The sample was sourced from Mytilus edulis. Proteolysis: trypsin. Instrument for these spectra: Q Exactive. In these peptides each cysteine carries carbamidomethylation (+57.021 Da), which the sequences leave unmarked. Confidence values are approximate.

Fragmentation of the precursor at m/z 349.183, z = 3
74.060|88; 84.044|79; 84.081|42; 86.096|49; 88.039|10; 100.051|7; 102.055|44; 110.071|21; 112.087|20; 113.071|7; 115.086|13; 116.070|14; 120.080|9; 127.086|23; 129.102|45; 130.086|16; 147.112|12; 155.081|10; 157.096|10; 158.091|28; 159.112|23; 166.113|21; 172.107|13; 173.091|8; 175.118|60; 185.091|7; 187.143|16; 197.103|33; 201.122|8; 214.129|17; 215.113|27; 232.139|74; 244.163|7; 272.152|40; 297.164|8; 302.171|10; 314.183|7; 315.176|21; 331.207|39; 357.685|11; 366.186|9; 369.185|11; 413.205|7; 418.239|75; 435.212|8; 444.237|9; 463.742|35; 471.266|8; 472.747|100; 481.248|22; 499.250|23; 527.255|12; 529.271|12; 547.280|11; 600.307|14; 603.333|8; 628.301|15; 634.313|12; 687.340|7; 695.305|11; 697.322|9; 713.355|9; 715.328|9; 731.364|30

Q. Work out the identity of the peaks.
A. 74.060 [a1+], 84.044 [imm. E-H2O], 102.055 [imm. E], 112.087 [imm. R-NH3], 129.102 [int(VG-CO)], 157.096 [int(VG)], 158.091 [b3++], 175.118 [y1+], 185.091 [int(PS)], 214.129 [y2-H2O+], 215.113 [y2-NH3+], 232.139 [y2+], 297.164 [b3-H2O+], 314.183 [y3-NH3+], 315.176 [b3+], 331.207 [y3+], 366.186 [y7++], 418.239 [y4+], 444.237 [y8++], 463.742 [y9-H2O++], 472.747 [y9++], 481.248 [b5-H2O+], 529.271 [y5-H2O+], 547.280 [y5+], 600.307 [a6+], 628.301 [b6+], 634.313 [y6+], 687.340 [a7+], 697.322 [b7-H2O+], 713.355 [y7-H2O+], 715.328 [b7+], 731.364 [y7+]

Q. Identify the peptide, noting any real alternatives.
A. TGRPSESVGR
Estimated probability: 99%